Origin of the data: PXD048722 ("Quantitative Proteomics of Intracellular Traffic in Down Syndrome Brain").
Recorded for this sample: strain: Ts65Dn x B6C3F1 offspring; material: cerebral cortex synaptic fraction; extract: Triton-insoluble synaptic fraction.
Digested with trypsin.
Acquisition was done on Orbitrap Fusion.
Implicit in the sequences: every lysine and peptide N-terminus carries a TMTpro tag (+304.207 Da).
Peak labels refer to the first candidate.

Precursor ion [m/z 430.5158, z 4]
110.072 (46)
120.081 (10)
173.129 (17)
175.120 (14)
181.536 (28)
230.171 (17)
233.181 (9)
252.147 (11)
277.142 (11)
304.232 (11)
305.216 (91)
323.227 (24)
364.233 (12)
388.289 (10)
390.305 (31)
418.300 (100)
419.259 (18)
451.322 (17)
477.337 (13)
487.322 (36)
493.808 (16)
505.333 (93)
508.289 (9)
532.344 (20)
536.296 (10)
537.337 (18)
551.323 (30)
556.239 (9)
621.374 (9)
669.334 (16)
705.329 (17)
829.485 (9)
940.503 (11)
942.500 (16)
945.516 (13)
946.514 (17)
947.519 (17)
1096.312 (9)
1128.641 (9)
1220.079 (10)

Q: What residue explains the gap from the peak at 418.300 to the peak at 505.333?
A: The match is serine (S): gap 87.033, residue mass 87.032.

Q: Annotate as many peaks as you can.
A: y1 (451.322) | y5++ (493.808) | y6++ (551.323) | b1 (418.300) | b2 (505.333) | y3-NH3++ (364.233) | b2-H2O (487.322) | a1 (390.305) | a2 (477.337) | internal ELHR (536.296) | Imm-H (110.072) | cleaved tag (305.216)

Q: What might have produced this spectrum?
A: LSLDELHRK
Match confidence: 99%
Alternative assignments: none